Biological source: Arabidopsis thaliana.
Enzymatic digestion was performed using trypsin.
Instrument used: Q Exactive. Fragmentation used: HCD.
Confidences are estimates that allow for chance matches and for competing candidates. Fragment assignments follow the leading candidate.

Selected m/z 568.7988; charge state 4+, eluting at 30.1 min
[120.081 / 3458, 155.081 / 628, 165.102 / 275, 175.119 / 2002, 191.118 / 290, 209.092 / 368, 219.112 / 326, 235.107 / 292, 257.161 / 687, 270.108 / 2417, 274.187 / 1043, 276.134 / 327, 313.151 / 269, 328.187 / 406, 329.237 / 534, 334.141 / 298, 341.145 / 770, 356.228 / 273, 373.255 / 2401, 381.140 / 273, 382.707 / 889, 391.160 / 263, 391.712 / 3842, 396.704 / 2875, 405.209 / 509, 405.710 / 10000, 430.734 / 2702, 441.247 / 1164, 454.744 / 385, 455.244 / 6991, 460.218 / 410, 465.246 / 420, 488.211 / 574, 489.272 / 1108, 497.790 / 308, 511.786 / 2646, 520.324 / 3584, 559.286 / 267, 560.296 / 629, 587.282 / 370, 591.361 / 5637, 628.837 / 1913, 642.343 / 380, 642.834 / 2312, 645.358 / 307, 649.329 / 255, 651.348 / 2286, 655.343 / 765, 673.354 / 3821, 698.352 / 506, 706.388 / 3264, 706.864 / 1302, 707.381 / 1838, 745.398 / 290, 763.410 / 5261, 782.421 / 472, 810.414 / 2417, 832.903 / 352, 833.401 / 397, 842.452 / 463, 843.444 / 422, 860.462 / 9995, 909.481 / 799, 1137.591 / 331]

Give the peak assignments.
175.12 = y1 +R, 274.19 = y2 +V, 373.26 = y3 +V, 520.32 = y4 +F, 591.36 = y5 +A, 706.39 = y6 +D, 763.41 = y7 +G, 860.46 = y8 +P, 430.73 = y8++, 329.24 = b1 +(tmt)-V, 489.27 = b2 +C(cam), 673.35 = b4 +PS, 810.41 = b5 +H, 405.71 = b5++, 909.48 = b6 +V, 455.24 = b6++, 511.79 = b7++ +L, 1137.59 = b8 +D, 642.83 = b9++ +F, 706.86 = b10++ +Q, 257.16 = y2-NH3, 356.23 = y3-NH3, 745.40 = y7-H2O, 842.45 = y8-H2O, 655.34 = b4-H2O, 396.70 = b5-H2O++, 560.30 = b8-H2O++, 698.35 = b10-NH3++, 832.90 = b13-NH3++, 645.36 = a4, 782.42 = a5, 155.08 = internal PG, 191.12 = internal AF-CO, 219.11 = internal AF, 270.11 = internal PGD, 276.13 = internal FQ, 328.19 = internal VLD, 334.14 = internal DAF, 341.15 = internal PGDA, 391.16 = internal DFQ, 465.25 = internal HVLD, 488.21 = internal DFQP, 587.28 = internal PGDAFV, 649.33 = internal PSHVLD, 120.08 = F immonium, 833.40 = b13-NH3++ isotope

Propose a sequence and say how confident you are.
(tmt)-VC(cam)PSHVLDFQPGDAFVVR, secure, 99%

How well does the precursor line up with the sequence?
The deviation from the calculated m/z of 568.7991 is -0.5 ppm.

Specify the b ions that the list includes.
b1, b2, b4, b5, b6, b7, b8, b9 and b10.